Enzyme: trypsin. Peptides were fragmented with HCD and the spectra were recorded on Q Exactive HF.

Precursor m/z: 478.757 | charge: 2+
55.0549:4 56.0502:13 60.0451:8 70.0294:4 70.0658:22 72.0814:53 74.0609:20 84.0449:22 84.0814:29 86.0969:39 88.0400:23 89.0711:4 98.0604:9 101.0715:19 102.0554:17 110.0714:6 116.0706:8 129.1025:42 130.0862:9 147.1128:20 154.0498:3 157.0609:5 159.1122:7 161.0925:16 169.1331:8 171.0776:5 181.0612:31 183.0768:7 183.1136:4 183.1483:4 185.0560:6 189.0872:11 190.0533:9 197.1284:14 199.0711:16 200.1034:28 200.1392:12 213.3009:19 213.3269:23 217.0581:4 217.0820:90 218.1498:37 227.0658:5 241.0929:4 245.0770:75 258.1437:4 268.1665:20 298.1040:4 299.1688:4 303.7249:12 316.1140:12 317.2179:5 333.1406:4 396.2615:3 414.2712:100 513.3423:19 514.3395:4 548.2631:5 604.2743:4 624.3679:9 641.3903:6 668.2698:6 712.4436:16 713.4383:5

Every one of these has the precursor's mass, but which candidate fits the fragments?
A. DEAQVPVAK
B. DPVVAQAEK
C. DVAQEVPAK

DEAQVPVAK (A). Looking at matched b and y ions, we get 7 for A, 1 for B and 3 for C.

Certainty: 99%
Fragment assignments: 70.0658 (immonium P) | 72.0814 (immonium V) | 84.0449 (immonium E-H2O) | 84.0814 (immonium K-NH3) | 88.0400 (a1) | 101.0715 (immonium Q) | 102.0554 (immonium E) | 129.1025 (y1-H2O) | 130.0862 (y1-NH3) | 147.1128 (y1) | 169.1331 (internal VP-CO) | 197.1284 (internal VP) | 200.1034 (internal AQ) | 200.1392 (y2-H2O) | 217.0820 (a2) | 218.1498 (y2) | 227.0658 (b2-H2O) | 245.0770 (b2) | 268.1665 (internal PVA) | 298.1040 (b3-H2O) | 299.1688 (internal AQV) | 316.1140 (b3) | 317.2179 (y3) | 396.2615 (y4-H2O) | 414.2712 (y4) | 513.3423 (y5) | 624.3679 (y6-NH3)